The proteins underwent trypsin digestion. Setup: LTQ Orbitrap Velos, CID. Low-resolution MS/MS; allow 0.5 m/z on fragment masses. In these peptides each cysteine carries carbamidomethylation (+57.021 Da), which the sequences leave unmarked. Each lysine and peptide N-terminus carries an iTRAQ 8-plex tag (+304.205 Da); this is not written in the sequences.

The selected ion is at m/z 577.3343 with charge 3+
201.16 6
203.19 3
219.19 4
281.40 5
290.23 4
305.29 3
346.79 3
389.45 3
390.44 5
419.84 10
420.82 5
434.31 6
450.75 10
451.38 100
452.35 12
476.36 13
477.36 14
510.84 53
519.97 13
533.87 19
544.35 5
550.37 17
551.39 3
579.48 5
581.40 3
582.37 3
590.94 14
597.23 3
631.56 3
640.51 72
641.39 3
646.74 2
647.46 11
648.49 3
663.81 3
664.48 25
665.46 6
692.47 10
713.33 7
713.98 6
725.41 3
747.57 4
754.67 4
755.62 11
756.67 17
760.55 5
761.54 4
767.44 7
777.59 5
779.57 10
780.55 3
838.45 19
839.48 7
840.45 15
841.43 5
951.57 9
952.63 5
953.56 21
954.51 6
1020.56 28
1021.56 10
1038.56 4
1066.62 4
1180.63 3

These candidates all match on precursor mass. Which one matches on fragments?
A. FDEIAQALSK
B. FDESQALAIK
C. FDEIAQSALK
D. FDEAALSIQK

FDEAALSIQK (D).

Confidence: 0.99
Identified fragments: 451.38 (y1) | 579.48 (y2) | 290.23 (y2++) | 692.47 (y3) | 346.79 (y3++) | 779.57 (y4) | 390.44 (y4++) | 767.44 (b4) | 838.45 (b5) | 419.84 (b5++) | 951.57 (b6) | 476.36 (b6++) | 1038.56 (b7) | 519.97 (b7++) | 434.31 (y1-NH3) | 550.37 (b2-NH3) | 1020.56 (b7-H2O) | 510.84 (b7-H2O++) | 551.39 (b2-NH3 M+1) | 780.55 (y4 M+1) | 839.48 (b5 M+1) | 952.63 (b6 M+1) | 1021.56 (b7-H2O M+1)